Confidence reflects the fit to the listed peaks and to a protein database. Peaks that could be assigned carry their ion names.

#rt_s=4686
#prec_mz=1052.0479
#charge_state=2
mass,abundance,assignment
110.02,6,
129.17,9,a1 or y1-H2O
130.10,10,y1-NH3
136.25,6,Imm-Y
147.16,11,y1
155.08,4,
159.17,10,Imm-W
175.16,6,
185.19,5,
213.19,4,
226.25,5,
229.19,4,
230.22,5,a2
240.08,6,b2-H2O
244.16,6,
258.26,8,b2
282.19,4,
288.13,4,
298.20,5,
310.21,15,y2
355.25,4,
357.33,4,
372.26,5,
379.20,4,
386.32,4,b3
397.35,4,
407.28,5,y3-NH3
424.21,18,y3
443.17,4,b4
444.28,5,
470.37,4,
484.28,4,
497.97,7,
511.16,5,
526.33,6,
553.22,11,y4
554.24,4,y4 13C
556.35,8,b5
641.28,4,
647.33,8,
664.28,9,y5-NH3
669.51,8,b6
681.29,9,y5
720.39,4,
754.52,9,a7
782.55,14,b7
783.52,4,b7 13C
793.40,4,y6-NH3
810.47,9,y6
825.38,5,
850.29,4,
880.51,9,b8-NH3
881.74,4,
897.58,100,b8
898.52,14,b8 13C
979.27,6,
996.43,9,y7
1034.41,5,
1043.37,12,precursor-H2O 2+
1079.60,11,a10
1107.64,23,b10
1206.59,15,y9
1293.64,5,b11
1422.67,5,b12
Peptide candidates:
* RTQGLLLDPIWEQENYK: 0.99
Monoisotopic mass: 2102.0797 Da
Matched intensity: 74%
Bond coverage: 14 of 16
From protein: Putative major capsid protein (SPN3US_0075, G5DEG8)
Species: Salmonella phage
Precursor neutral mass: 2102.081 Da
Residues the ladder does not order: R1-T2, P9-I10

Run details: The sample derives from Salmonella phage SPN3US. Sample conditions: material: cells; medium: M9CA medium with glucose. Proteins were cut into peptides with trypsin. Data acquired on Orbitrap Fusion Lumos. Expect fragment mass errors of up to 0.5 m/z.